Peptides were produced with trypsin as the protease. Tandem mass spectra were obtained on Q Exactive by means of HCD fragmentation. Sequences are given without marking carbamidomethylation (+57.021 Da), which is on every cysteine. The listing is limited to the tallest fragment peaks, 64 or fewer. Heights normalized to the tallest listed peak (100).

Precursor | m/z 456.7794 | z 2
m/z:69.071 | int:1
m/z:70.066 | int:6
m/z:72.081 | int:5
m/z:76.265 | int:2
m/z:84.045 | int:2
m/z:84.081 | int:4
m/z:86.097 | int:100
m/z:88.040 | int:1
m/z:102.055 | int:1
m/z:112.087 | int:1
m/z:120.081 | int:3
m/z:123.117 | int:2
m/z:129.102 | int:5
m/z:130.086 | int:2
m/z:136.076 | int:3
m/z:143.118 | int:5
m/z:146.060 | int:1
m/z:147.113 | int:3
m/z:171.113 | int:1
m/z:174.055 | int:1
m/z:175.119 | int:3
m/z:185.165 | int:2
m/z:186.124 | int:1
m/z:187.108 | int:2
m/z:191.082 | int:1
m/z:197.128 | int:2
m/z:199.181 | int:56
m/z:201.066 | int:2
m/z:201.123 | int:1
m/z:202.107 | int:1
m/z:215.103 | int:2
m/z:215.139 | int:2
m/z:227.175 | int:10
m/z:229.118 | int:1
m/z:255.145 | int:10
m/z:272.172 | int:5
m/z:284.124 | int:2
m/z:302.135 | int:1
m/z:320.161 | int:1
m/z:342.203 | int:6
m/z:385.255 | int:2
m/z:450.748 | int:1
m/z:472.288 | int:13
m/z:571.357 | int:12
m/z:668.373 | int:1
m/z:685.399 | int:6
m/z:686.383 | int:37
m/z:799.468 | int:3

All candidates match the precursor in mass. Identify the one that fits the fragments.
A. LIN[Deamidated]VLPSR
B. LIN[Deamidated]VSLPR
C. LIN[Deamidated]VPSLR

B; LIN[Deamidated]VSLPR.

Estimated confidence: very high
Peak labels: {"70.066": "P immonium", "72.081": "V immonium", "86.097": "L/I immonium", "112.087": "R-NH3 immonium", "175.119": "y1", "187.108": "int(VS)", "199.181": "a2", "201.123": "int(SL)", "215.103": "int(N[Deamidated]V)", "227.175": "b2", "229.118": "int(IN[Deamidated])", "255.145": "y2-NH3", "272.172": "y2", "284.124": "int(N[Deamidated]VS-H2O)", "302.135": "int(N[Deamidated]VS)", "342.203": "b3", "385.255": "y3", "472.288": "y4", "571.357": "y5", "668.373": "y6-H2O", "686.383": "y6", "799.468": "y7"}